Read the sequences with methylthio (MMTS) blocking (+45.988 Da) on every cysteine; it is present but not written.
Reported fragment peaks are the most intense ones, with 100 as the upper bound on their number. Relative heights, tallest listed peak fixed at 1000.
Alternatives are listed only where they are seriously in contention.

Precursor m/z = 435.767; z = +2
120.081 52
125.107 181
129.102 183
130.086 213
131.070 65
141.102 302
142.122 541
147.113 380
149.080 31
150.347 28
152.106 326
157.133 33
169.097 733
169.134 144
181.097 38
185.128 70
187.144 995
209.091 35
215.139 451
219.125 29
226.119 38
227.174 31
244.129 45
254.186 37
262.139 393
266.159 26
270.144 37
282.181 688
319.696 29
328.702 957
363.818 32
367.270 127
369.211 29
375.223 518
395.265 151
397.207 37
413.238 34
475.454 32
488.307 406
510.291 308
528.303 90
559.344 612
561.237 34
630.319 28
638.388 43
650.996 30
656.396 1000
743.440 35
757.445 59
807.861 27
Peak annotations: [(129.10, "y1-H2O"), (130.09, "y1-NH3"), (141.10, "int. PA-CO"), (147.11, "y1"), (157.13, "int. AI-CO"), (169.10, "int. PA"), (185.13, "int. AI"), (187.14, "a2"), (215.14, "b2"), (227.17, "int. IL"), (244.13, "y2-H2O"), (262.14, "y2"), (270.14, "int. TPA"), (282.18, "int. PAI"), (319.70, "y6-H2O^2"), (328.70, "y6^2"), (375.22, "y3"), (395.27, "int. PAIL"), (413.24, "int. AILD"), (488.31, "y4"), (510.29, "int. PAILD"), (559.34, "y5"), (638.39, "y6-H2O"), (656.40, "y6"), (757.45, "y7")]
Possible sequences:
  LTPAILDK - 99%
PTMs: none
Calculated monoisotopic mass: 869.5222 Da
Cleavages seen: 7 of 7
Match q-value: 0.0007
From protein: Probable voltage-gated potassium channel subunit beta (AXG93_4102s1030, A0A176VXZ8)
Observed mass: 869.519 Da

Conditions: Derived from Marchantia polymorpha. Digestion protease: trypsin. Precursors were fragmented using HCD; instrument: Orbitrap Exploris 480.